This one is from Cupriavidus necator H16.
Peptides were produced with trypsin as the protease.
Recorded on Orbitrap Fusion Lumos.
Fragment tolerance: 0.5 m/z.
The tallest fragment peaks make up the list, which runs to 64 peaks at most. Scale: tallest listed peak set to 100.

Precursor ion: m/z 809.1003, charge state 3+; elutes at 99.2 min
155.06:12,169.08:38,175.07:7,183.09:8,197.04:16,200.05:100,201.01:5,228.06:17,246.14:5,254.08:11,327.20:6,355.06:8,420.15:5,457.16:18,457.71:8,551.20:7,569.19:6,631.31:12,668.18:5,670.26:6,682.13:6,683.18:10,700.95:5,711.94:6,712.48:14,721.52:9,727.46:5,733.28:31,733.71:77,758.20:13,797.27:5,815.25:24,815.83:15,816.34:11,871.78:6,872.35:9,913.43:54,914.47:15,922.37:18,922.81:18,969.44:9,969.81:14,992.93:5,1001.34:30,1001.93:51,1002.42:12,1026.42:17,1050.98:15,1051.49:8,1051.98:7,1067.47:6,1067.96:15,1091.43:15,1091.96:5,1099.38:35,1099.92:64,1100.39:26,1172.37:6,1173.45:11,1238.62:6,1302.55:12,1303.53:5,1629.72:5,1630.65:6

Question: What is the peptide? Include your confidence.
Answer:
* NIPVGTTINNVEM[+15.9949]LPGKGSQIAR (prob. 99%)

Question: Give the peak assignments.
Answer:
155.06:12 unassigned,169.08:38 unassigned,175.07:7 y1,183.09:8 unassigned,197.04:16 unassigned,200.05:100 a2,201.01:5 unassigned,228.06:17 b2,246.14:5 y2,254.08:11 unassigned,327.20:6 unassigned,355.06:8 unassigned,420.15:5 unassigned,457.16:18 y9^2,457.71:8 unassigned,551.20:7 unassigned,569.19:6 unassigned,631.31:12 y6,668.18:5 y19^3,670.26:6 unassigned,682.13:6 unassigned,683.18:10 b7,700.95:5 unassigned,711.94:6 unassigned,712.48:14 unassigned,721.52:9 unassigned,727.46:5 unassigned,733.28:31 unassigned,733.71:77 y21^3,758.20:13 y14^2,797.27:5 unassigned,815.25:24 y15^2,815.83:15 unassigned,816.34:11 unassigned,871.78:6 unassigned,872.35:9 y16^2,913.43:54 y9,914.47:15 y9 isotope,922.37:18 unassigned,922.81:18 y17^2,969.44:9 unassigned,969.81:14 b19^2,992.93:5 unassigned,1001.34:30 unassigned,1001.93:51 y19^2,1002.42:12 unassigned,1026.42:17 y10,1050.98:15 y20^2,1051.49:8 unassigned,1051.98:7 unassigned,1067.47:6 unassigned,1067.96:15 unassigned,1091.43:15 unassigned,1091.96:5 unassigned,1099.38:35 unassigned,1099.92:64 y21^2,1100.39:26 unassigned,1172.37:6 unassigned,1173.45:11 y11,1238.62:6 unassigned,1302.55:12 y12,1303.53:5 y12 isotope,1629.72:5 y15,1630.65:6 y15 isotope

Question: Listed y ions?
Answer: y1, y2, y6, y9, y10, y11, y12, y14, y15, y16, y17, y19, y20 and y21.

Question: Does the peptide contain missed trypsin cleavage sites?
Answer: 1 skipped, after K17.

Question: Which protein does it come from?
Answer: Large ribosomal subunit protein uL2 (rplB, Q0K622), residues 135 to 157.